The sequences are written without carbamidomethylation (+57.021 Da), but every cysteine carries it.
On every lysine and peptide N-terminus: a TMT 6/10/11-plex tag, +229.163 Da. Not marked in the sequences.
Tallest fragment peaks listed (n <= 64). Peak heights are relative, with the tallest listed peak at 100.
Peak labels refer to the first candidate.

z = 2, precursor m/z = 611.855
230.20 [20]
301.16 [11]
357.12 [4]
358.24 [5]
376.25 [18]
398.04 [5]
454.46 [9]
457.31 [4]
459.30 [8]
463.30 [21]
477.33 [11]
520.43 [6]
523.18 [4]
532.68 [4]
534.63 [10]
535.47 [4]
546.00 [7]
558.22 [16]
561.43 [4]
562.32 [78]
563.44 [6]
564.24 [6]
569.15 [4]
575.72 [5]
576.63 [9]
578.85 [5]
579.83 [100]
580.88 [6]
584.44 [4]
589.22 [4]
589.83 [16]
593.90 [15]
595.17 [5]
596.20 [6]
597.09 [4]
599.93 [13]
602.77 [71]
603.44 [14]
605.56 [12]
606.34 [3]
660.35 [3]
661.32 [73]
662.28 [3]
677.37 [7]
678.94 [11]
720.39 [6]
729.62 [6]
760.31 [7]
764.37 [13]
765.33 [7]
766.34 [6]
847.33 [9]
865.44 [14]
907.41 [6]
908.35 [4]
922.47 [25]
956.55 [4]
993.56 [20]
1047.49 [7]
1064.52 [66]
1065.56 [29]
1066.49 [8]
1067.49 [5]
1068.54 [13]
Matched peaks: 301.16 [b1+]; 376.25 [y1+]; 459.30 [b3+]; 463.30 [y2+]; 562.32 [y3+]; 563.44 [y3+ isotope]; 602.77 [parent-H2O++]; 660.35 [y4-NH3+]; 661.32 [b5+]; 662.28 [b5+ isotope]; 677.37 [y4+]; 760.31 [b6+]; 764.37 [y5+]; 765.33 [y5+ isotope]; 847.33 [b7+]; 865.44 [y6+]; 922.47 [y7+]
Leading candidate: AGTSDVSK
Assignment confidence: high, 99%
Modifications: only the fixed ones | Elemental formula: C46[13C]8H93N11[15N]2O18 | From protein: E3 SUMO-protein ligase RanBP2 (Ranbp2, A0A8I5YC36) | Residues: 1513-1520 | Taxon: Rattus norvegicus | Measured neutral mass: 1221.695 Da

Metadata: Organism: Rattus norvegicus. Experimental condition: strain: Han Wistar (RjHan:WI); time: 12 weeks on diet; diet: CDAA and CSAA animals mixed in one TMT plex. The proteins had been digested by trypsin. Peptides were fragmented with CID and the spectra were recorded on Orbitrap Fusion Lumos. Fragment tolerance: 0.5 m/z.